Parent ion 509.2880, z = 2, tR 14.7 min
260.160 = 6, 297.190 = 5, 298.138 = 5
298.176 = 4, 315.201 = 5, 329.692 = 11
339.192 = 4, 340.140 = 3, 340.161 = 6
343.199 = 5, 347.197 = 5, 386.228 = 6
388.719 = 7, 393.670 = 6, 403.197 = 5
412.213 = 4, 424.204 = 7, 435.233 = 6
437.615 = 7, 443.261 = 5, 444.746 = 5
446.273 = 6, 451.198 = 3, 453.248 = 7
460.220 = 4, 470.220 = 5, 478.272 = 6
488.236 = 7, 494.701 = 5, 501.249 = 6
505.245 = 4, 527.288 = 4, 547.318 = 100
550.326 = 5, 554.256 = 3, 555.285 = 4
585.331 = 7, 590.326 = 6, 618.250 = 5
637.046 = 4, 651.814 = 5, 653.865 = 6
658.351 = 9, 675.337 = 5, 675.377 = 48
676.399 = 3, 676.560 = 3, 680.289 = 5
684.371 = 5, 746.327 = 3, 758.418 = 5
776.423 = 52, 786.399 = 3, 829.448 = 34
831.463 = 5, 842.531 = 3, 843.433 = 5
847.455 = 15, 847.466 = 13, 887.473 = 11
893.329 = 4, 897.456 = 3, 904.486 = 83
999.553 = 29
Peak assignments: 347.197 [y3]; 446.273 [y4]; 547.318 [y5]; 675.377 [y6]; 776.423 [y7]; 388.719 [y7^2]; 847.466 [y8]; 904.486 [y9]; 343.199 [b4]; 658.351 [y6-17]; 758.418 [y7-18]; 829.448 [y8-18]; 887.473 [y9-17]; 453.248 [b5-18]; 555.285 [b6-17]; 315.201 [a4]
Peptide: LGATQTVTAR
Match probability: 99%
Modifications: none
Elemental formula: C42H76N14O15
Theoretical neutral mass: 1016.5615 Da
Matched intensity: 59%
Cleavages seen: 7 of 9
Source protein: Elongation factor 4 (lepA, A5FLU8)
Protein positions: 25-34
Protein's organism: Flavobacterium johnsoniae
Precursor neutral mass: 1016.561 Da

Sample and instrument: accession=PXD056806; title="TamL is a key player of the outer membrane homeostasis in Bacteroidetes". Biological source: Flavobacterium johnsoniae. Conditions of this sample: medium: CYE medium. The digestion used trypsin. The instrument in this experiment was timsTOF Pro.